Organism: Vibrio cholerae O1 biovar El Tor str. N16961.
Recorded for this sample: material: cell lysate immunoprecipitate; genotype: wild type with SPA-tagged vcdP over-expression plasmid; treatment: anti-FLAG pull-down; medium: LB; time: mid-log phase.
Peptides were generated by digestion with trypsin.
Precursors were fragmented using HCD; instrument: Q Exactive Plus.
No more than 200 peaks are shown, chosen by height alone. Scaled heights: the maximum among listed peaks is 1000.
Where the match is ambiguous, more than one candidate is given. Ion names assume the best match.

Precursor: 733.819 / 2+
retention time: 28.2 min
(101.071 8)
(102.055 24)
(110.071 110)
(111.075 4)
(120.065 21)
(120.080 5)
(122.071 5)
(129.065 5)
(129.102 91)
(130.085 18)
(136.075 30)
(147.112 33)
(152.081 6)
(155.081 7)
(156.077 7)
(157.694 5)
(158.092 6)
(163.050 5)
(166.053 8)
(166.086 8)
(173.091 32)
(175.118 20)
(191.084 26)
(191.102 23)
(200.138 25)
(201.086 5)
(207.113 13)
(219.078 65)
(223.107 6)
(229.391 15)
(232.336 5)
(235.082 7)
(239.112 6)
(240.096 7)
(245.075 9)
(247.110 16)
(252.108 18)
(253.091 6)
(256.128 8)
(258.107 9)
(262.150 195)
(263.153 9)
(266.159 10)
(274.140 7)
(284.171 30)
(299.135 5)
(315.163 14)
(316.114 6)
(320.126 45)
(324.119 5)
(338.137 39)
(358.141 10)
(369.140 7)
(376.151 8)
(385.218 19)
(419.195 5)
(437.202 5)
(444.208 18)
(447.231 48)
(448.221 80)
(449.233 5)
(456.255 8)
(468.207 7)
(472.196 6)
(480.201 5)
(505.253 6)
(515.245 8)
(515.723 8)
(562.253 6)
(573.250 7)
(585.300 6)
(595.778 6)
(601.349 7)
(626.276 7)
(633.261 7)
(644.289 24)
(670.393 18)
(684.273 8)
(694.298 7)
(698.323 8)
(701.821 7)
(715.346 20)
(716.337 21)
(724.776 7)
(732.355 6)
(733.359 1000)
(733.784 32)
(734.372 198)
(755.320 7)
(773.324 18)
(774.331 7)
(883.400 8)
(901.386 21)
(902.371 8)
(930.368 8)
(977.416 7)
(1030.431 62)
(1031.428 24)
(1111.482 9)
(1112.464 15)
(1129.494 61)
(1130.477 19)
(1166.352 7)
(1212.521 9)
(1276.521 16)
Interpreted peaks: 101.071 immonium Q, 102.055 y1-H2O+, 120.065 y1+, 173.091 y2-H2O+, 191.102 y2+, 200.138 b2+, 274.140 y3-CH4SO+, 315.163 b3+, 316.114 internal DEA, 320.126 y3-H2O+, 338.137 y3+, 358.141 internal EVM(ox)-H2O, 376.151 internal EVM(ox), 419.195 y4-H2O+, 437.202 y4+, 444.208 b4+, 515.245 b5+, 515.723 b9++, 626.276 b6-H2O+, 644.289 b6+, 694.298 y6+, 701.821 prec-CH4SO++, 755.320 b7-H2O+, 773.324 b7+, 774.331 b7+ isotope, 901.386 b8+, 1030.431 b9+, 1031.428 b9+ isotope, 1111.482 b10-H2O+, 1112.464 b10-NH3+, 1129.494 b10+, 1276.521 b11+
Ranked matches:
1) AKDEAEEQEVM(ox)AT (99%)
PTMs: oxidation on M11
Elemental formula: C58H95N15O27S
Calculated mass: 1465.6243 Da
Bond coverage: 11 of 12
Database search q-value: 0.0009
Protein: 30S ribosomal protein S1 (VC_1915, Q9KQT3)
Taxon: Vibrio cholerae
Neutral mass: 1465.623 Da
Order not fixed by the main ion series: A1-K2